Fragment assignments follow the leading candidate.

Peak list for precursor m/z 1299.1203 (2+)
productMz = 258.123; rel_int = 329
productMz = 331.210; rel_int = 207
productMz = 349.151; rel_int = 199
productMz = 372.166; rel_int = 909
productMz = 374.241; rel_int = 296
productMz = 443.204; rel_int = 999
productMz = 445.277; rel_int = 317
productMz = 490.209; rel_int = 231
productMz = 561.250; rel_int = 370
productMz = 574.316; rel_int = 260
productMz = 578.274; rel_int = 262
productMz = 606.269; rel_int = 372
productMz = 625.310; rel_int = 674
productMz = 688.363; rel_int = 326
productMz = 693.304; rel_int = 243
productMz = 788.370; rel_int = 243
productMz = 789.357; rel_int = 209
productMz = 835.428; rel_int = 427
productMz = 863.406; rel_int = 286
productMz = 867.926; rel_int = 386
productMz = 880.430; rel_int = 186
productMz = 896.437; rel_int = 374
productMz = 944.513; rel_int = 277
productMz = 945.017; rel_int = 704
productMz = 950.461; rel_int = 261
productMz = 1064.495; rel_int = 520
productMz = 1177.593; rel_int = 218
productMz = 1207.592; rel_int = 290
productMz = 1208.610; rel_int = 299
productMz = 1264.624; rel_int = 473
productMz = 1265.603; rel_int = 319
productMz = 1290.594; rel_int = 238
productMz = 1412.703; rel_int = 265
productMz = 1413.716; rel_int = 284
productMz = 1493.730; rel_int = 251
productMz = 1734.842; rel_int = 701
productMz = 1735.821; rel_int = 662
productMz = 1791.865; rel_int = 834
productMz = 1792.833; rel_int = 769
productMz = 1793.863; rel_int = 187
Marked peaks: 374.241 y3+, 445.277 y4+, 574.316 y5+, 688.363 y6+, 835.428 y7+, 950.461 y8+, 1064.495 y9+, 1177.593 y10+, 1264.624 y11+, 1493.730 y13+, 1734.842 y16+, 867.926 y16++, 1791.865 y17+, 896.437 y17++, 258.123 b2+, 372.166 b3+, 443.204 b4+, 606.269 b5+, 693.304 b6+, 863.406 b8+, 788.370 b7-H2O+, 789.357 b7-NH3+, 578.274 a5+, 1290.594 p-NH3++, 349.151 NAY internal
Potential peptides: {"AWNAYSLGPGSTQSLNDFNEANLK": 0.99}
Mods: none | Formula: C114H169N31O39 | Calculated monoisotopic mass: 2596.2194 Da | Explained intensity: 63% | Backbone bonds with an ion: 17 of 23 | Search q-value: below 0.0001 | Protein's organism: Cellulophaga lytica | Neutral mass: 2596.226 Da | Stretches of unproven order: A1-W2, P9-S11, T12-Q13, N22-K24

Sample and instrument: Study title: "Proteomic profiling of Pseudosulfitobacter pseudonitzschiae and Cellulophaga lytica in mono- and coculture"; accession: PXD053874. The study's record names Cellulophaga lytica and Pseudosulfitobacter pseudonitzschiae. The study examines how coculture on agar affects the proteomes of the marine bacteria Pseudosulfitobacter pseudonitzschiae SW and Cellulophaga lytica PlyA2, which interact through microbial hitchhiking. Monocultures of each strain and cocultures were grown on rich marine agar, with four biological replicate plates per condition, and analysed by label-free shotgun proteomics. Conditions of this sample: material: cells from agar colonies; medium: RMAR agar (1.2% agar). The sample was digested using trypsin. Mass spectrometer Orbitrap Exploris 480, fragmentation HCD.